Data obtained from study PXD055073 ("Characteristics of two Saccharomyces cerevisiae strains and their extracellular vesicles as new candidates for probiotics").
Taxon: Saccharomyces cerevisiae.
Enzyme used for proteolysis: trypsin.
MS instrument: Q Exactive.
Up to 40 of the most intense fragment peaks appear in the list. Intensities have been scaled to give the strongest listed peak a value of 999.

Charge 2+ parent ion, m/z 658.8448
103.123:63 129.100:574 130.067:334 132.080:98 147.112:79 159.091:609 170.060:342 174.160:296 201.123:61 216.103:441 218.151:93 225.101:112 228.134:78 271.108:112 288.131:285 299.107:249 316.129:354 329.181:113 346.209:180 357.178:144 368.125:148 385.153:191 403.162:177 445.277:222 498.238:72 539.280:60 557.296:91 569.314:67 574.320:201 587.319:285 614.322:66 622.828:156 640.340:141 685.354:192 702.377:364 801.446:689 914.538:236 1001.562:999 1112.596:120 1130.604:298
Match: WESIVQEVQAK (99%)
Mods: none
Calculated mass: 1315.6772 Da
Intensity explained: 62%
Bond coverage: 10 of 10
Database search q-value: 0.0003
Identified fragments: y1+ 147.112, immonium W 159.091, y2-NH3+ 201.123, y2+ 218.151, int VQ 228.134, a2+ 288.131, b2+ 316.129, y3-NH3+ 329.181, y3+ 346.209, int VQE 357.178, b3-H2O+ 385.153, b3+ 403.162, y4+ 445.277, b4-H2O+ 498.238, y5-NH3+ 557.296, y5+ 574.320, y6-NH3+ 685.354, y6+ 702.377, y7+ 801.446, y8+ 914.538, y9+ 1001.562, y10-H2O+ 1112.596, y10+ 1130.604